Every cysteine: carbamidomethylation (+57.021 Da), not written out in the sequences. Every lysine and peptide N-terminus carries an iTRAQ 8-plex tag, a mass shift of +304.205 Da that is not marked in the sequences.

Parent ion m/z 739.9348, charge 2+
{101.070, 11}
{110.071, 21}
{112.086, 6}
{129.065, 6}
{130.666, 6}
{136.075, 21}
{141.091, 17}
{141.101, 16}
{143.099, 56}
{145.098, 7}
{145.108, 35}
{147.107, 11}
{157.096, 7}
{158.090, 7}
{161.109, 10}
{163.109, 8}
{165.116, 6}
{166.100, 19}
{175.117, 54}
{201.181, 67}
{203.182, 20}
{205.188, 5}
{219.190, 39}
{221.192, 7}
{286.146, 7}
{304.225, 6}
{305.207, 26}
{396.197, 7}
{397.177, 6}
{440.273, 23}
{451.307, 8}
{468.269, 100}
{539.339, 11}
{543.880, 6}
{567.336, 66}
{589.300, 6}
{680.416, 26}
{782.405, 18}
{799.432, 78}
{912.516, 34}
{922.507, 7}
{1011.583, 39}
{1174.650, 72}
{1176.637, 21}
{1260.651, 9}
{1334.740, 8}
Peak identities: 175.117 -> y1+ | 589.300 -> y5+ | 799.432 -> y7+ | 912.516 -> y8+ | 1011.583 -> y9+ | 468.269 -> b1+ | 567.336 -> b2+ | 680.416 -> b3+ | 158.090 -> y1-NH3+ | 286.146 -> y2-NH3+ | 782.405 -> y7-NH3+ | 440.273 -> a1+ | 539.339 -> a2+ | 101.070 -> imm Q | 112.086 -> imm R-NH3 | 136.075 -> imm Y | 305.207 -> cleaved tag
Proposed peptides:
  YVLPLGTQQR [0.99]
Mods: only the fixed ones
Formula: C60[13C]7H111N18[15N]O18
Monoisotopic mass: 1477.8560 Da
Explained intensity: 51%
Bonds covered: 5 of 9
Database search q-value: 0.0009
Protein's organism: Drosophila melanogaster
Measured neutral mass: 1477.855 Da
Residues whose order the peaks leave open: P4-L5, G6-Q9

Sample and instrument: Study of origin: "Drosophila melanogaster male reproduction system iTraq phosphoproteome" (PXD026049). Organism(s): Drosophila melanogaster. Sample conditions: material: male reproductive system (testis, accessory gland, ejaculatory duct, ejaculatory bulb); extract: TiO2 phosphopeptide enrichment; mixed conditions: Wolbachia wMel-infected and uninfected males, 3 replicates each. Proteolysis was carried out with trypsin. Spectra were recorded on Q Exactive HF using HCD fragmentation.